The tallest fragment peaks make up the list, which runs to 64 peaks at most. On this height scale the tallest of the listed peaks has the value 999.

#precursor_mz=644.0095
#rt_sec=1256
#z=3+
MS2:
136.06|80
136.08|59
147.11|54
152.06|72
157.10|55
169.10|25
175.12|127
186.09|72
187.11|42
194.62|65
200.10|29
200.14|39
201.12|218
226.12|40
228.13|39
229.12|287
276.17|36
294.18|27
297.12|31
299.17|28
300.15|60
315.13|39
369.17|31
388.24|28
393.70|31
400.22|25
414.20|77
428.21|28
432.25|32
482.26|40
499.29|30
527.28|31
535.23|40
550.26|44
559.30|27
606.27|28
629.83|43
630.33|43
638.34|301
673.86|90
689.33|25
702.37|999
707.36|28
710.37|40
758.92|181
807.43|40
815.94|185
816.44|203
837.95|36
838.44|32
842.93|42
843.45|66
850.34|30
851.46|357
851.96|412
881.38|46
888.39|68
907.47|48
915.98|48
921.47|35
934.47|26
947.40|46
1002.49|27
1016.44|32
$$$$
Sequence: VEANIGAPQVAYRESLGR (99%)
PTMs: none; Formula: C83H136N26O27; Calculated mass: 1929.0068 Da; Protein's organism: Caulobacter vibrioides; Observed mass: 1929.007 Da; Order not shown by the fragments: P8-E14, S15-G17
Explained peaks: y1 175.12, y4 432.25, y11^2 638.34, y12^2 673.86, y13^2 702.37, y14^2 758.92, y15^2 815.94, y16^2 851.46, y17^2 915.98, b2 229.12, b3 300.15, b4 414.20, b5 527.28, y8-NH3 934.47, y11-NH3^2 629.83, y15-NH3^2 807.43, y16-NH3^2 842.93, y17-NH3^2 907.47, a2 201.12, a5 499.29, internal AP 169.10, internal AN 186.09, internal NI-CO 200.14, internal PQ 226.12, internal NI 228.13, internal EAN-H2O 297.12, internal ANI 299.17, internal EAN 315.13, internal EANI 428.21, Y immonium 136.08, y15^2 13C 816.44, y16^2 13C 851.96

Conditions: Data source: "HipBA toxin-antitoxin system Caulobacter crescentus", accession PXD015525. The sample material stems from Caulobacter vibrioides NA1000. The sample: strain: NA1000; material: cells; genotype: wild type; time: exponential phase; medium: PYE; extract: SCX fraction, IMAC phosphopeptide enrichment. Protease for the digest: trypsin. How were the spectra acquired? On Q Exactive, using HCD.